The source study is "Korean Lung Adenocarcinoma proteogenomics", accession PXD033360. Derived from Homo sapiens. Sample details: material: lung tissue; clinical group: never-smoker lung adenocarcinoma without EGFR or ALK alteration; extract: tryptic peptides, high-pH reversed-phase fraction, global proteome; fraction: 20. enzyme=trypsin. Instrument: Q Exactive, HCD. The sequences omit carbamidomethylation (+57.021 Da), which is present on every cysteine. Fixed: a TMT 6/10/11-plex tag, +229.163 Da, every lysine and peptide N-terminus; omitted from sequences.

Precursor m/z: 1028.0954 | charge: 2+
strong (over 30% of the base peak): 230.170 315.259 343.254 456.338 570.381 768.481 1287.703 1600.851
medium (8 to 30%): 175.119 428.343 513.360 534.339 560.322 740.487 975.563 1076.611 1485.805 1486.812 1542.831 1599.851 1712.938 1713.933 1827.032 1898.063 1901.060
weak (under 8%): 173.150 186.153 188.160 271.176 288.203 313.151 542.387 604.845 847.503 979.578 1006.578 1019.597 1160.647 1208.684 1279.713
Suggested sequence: LLGGPTPNTGAALEFVLR 0.99
Molecular formula: C91[13C]4H156N23[15N]O26
Theoretical neutral mass: 2054.1727 Da
Share of listed intensity explained: 87%
From protein: Collagen alpha-3(VI) chain (COL6A3, P12111)
Position in protein: 1100-1117
Organism: Homo sapiens
Residues whose order the peaks leave open: P5-T6, P7-N8, G10-A11, L13-E14, F15-V16
Fragment annotation: 230.17 = whole tag; 343.25 = b1; 315.26 = a1; 456.34 = b2; 768.48 = b6; 570.38 = b4; 1600.85 = y16 iso1; 1287.70 = y12; 513.36 = b3; 1599.85 = y16; 175.12 = y1; 534.34 = y4; 1713.93 = y17 iso1; 1712.94 = y17; 740.49 = a6; 1486.81 = y14 iso1; 1485.81 = y14; 1542.83 = y15; 428.34 = a2; 975.56 = y9; 1076.61 = y10; 542.39 = a4; 847.50 = y7; 1279.71 = b12; 288.20 = y2; 313.15 = internal TPN; 979.58 = b8; 271.18 = y2-NH3; 1208.68 = b11